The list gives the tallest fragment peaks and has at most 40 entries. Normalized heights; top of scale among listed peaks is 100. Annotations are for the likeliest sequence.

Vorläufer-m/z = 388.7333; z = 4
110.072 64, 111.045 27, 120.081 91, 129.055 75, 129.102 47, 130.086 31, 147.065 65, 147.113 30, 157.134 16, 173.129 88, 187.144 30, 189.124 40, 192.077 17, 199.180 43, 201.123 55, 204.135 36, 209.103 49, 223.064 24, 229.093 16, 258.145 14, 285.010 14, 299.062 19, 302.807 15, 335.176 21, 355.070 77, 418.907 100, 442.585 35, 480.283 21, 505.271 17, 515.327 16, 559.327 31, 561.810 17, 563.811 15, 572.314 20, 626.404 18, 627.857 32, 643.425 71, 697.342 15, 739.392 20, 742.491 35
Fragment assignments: y1 +K 147.11 | y2 +G 204.14 | y6 643.43 | y7 +V 742.49 | y10^2 +NNF 559.33 | y11^2 +H 627.86 | y11^3 418.91 | y12^3 +A 442.59 | y13^3 +L 480.28 | b10^2 561.81 | y1-H2O 129.10 | y1-NH3 130.09 | y6-NH3 626.40 | a2 199.18 | internal AH 209.10 | internal NN 229.09 | imm(H) 110.07 | imm(F) 120.08
Likeliest peptide: ILAHNNFVGRLIGK - near certain
Precursor mass error: -0.3 ppm | Backbone bonds with an ion: 9 of 13 | Order not shown by the fragments: N5-F7, G9-R10

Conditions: Species of origin: Mus musculus. Recorded for this sample: strain: NRAS-mutated mouse melanoma cells; material: cultured melanoma cells; medium: HAM F-12 with 10% fetal bovine serum; extract: anti-ARAF immunoprecipitation, on-bead tryptic digest. The proteins were cleaved with trypsin. Acquisition details: instrument Q Exactive HF-X, fragmentation HCD.